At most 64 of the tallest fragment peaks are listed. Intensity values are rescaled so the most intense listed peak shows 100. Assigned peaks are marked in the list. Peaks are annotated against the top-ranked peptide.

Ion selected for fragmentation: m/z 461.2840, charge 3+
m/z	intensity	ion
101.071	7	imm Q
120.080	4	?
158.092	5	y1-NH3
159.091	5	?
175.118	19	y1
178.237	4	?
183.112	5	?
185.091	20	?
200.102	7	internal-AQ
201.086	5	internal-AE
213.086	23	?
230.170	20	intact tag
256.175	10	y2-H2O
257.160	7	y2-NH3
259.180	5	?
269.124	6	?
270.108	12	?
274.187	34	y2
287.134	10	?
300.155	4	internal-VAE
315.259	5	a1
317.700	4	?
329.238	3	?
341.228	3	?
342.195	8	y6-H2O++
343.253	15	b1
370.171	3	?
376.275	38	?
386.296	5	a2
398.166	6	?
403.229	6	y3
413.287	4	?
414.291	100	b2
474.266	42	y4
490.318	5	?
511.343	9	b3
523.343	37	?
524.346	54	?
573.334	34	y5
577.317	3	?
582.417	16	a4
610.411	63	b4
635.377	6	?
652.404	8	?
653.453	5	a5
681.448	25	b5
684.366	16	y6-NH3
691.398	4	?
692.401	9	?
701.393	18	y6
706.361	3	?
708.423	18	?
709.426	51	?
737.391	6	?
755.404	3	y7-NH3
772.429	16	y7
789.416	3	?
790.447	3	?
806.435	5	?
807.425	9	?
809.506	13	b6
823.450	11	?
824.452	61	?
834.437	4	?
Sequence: [TMT6plex]-LAPVAQVAEVR
Confidence: confident
Alternatives: none
Elemental formula: C59[13C]4H109N16[15N]O17
Theoretical neutral mass: 1380.8292 Da
Precursor error: +0.7 ppm
Share of listed intensity explained: 53%
Cleavages seen: 10 of 10
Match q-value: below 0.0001
From protein: Nicotinate-nucleotide pyrophosphorylase [carboxylating] (QPRT, A0ABI8AAB2)
Position in protein: 86-96
Observed mass: 1380.830 Da

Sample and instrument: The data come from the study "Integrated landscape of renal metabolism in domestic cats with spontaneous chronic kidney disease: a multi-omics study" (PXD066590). Taxonomy: Felis catus. Recorded for this sample: material: kidney cortex. Protease: trypsin. The mass spectrometer used for acquisition was Orbitrap Fusion Lumos.